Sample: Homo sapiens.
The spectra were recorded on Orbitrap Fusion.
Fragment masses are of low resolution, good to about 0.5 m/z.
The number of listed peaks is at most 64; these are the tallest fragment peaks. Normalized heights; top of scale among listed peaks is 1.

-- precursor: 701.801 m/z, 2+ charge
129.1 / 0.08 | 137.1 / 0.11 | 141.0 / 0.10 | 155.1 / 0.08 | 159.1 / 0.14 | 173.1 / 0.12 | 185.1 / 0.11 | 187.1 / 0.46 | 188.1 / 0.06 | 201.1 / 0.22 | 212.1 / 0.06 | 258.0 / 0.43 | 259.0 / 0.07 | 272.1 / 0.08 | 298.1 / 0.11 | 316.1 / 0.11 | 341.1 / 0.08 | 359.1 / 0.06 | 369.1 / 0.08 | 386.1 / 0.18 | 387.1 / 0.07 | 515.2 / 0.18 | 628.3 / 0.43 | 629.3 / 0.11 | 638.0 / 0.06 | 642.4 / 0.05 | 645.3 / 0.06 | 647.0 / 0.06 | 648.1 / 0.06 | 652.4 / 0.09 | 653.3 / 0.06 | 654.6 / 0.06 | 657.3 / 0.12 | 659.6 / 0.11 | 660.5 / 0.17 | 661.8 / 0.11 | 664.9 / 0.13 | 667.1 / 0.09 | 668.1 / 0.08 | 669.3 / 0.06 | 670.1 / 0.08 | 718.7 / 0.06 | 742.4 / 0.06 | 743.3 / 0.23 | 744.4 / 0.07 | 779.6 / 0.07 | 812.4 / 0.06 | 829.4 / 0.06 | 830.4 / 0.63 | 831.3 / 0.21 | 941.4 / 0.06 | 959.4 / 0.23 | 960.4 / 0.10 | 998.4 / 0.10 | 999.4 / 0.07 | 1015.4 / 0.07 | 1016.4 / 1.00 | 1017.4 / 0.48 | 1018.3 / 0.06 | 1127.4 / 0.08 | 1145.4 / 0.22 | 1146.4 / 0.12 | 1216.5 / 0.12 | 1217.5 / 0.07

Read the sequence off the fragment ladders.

Taking the precursor at m/z 701.801 with its charge of 2+, we get a neutral mass of 1401.587 Da.

y-ion series, C-terminus onward, starting at 19.018 (water plus a proton):
y? 185.1: +166.1 = a gap of unknown composition
y? 272.1: +87.0 = S
y? 386.1: +114.0 = N
y? 515.2: +129.1 = E
y? 628.3: +113.1 = L/I
y? 743.3: +115.0 = D
y? 830.4: +87.1 = S
y? 959.4: +129.0 = E
y? 1016.4: +57.0 = G
y? 1145.4: +129.0 = E
y? 1216.5: +71.1 = A
Spacing between the final y ion and MH+: 186.1 = a mass that would fit W, or A + D, or E + G, or S + V

b series | from N-terminus | start H+ (1.007):
b? 187.1: +186.1 = a mass that would fit W, or A + D, or E + G, or S + V
b? 258.0: +70.9 = A

From these steps alone: (186.1 Da)AEGESDLENS(166.1 Da). Mass does not tell L from I, so L stands for either.

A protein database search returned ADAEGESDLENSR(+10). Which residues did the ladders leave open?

- AD: calculated 186.064, observed 186.1
- R(+10): calculated 166.109, observed 166.1
Calculated mass 1401.588 Da; observed 1401.587 Da.

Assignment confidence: 0.99
Marked peaks:
- 159.1: a2
- 185.1: y1
- 187.1: b2
- 258.0: b3
- 272.1: y2
- 359.1: a4
- 386.1: y3
- 515.2: y4
- 628.3: y5
- 629.3: y5 iso1
- 657.3: y12-H2O 2+
- 743.3: y6
- 744.4: y6 iso1
- 812.4: y7-H2O
- 830.4: y7
- 831.3: y7 iso1
- 941.4: y8-H2O
- 959.4: y8
- 960.4: y8 iso1
- 998.4: y9-H2O
- 1016.4: y9
- 1127.4: y10-H2O
- 1145.4: y10
- 1146.4: y10 iso1
- 1216.5: y11
- 1217.5: y11 iso1